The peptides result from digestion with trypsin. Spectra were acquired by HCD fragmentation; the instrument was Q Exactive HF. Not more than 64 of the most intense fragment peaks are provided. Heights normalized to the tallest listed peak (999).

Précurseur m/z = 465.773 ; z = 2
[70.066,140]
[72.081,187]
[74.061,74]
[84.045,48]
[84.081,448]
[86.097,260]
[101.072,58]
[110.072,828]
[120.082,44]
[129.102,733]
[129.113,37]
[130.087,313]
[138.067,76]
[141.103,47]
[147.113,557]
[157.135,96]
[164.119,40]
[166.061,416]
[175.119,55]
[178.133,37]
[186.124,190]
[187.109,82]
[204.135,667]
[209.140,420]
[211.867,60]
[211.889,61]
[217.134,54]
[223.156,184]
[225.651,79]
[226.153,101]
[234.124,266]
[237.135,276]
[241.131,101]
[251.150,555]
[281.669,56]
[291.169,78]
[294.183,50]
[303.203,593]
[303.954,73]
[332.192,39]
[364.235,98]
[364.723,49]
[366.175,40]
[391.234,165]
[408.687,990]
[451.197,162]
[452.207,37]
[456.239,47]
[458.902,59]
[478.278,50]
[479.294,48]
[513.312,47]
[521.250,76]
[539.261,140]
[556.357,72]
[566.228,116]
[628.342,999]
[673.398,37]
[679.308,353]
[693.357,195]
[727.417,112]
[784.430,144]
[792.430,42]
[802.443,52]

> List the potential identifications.
TRLAADVGK
Assignment confidence: 99%

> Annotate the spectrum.
628.342 b6
129.102 y1-H2O
204.135 y2
303.203 y3
147.113 y1
84.081 Imm-K-NH3
130.087 y1-NH3
86.097 Imm-L/I
186.124 y2-H2O
72.081 Imm-V
784.430 b8
727.417 b7
241.131 b2-NH3
187.109 y2-NH3
74.061 a1
513.312 b5
129.113 Imm-R
Probable second peptide in the scan: IHLDC[Carbamidomethyl]SGK (2+), giving b2 251.150, b3 364.235, y4 451.197, y5 566.228, y6 679.308